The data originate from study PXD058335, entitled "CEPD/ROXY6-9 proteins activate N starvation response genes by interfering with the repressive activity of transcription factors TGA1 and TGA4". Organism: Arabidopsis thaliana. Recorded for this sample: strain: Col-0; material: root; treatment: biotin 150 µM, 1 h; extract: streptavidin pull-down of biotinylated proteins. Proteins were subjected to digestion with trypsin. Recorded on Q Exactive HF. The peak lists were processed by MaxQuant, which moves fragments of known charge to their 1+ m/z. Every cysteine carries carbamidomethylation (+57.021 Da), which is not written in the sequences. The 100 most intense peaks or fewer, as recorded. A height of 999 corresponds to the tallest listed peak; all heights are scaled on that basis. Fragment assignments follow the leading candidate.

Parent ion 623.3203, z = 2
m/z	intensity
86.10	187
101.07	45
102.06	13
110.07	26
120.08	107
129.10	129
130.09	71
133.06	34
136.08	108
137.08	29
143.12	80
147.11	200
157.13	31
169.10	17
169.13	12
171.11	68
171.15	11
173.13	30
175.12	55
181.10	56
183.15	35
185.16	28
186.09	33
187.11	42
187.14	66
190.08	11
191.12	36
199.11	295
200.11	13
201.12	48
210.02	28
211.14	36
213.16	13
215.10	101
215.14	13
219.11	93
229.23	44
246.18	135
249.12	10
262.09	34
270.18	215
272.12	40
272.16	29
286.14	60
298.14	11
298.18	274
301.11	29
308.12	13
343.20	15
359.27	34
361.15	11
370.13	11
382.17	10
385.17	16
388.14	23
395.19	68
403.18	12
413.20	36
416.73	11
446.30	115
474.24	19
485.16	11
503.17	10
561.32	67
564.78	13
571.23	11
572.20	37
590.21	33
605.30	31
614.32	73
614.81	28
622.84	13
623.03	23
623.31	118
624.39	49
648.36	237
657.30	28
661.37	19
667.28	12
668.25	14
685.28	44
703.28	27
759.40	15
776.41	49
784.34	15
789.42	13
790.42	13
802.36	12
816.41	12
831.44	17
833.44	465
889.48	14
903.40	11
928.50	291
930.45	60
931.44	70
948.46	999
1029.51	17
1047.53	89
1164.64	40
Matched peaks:
* 948.46 = y9
* 833.44 = y8
* 199.11 = b2
* 298.18 = b3
* 648.36 = y6
* 270.18 = a3
* 147.11 = y1
* 86.10 = imm L/I
* 246.18 = y2
* 129.10 = y1-H2O
* 446.30 = y4
* 215.10 = int. VD
* 1047.53 = y10
* 614.32 = prec-H2O++
* 130.09 = y1-NH3
* 931.44 = y9-NH3
* 171.11 = a2
* 395.19 = b4-H2O
* 561.32 = y5
* 930.45 = y9-H2O
* 286.14 = int. AVD
* 181.10 = b2-H2O
* 776.41 = y7
* 201.12 = int. SI
* 101.07 = imm Q
* 187.11 = int. VD-CO
* 272.12 = int. VDG
* 413.20 = b4
* 359.27 = y3
* 186.09 = int. GQ
* 173.13 = int. SI-CO
* 301.11 = int. DGQ
* 185.16 = int. IV-CO
* 388.14 = int. DGQS
* 1029.51 = y10-H2O
* 213.16 = int. IV
* 200.11 = b2 iso1
* 403.18 = int. SDSI
* 816.41 = y8-NH3
Peptide call: (fo)-VAVDGQSDSIVK (prob. 85%)
Modified residues: formylation on the N-terminus; Elemental formula: C52H88N14O21; Calculated monoisotopic mass: 1244.6248 Da; Cleavages seen: 10 of 11; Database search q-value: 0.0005; Neutral mass: 1244.626 Da; Residues whose order the peaks leave open: V1-A2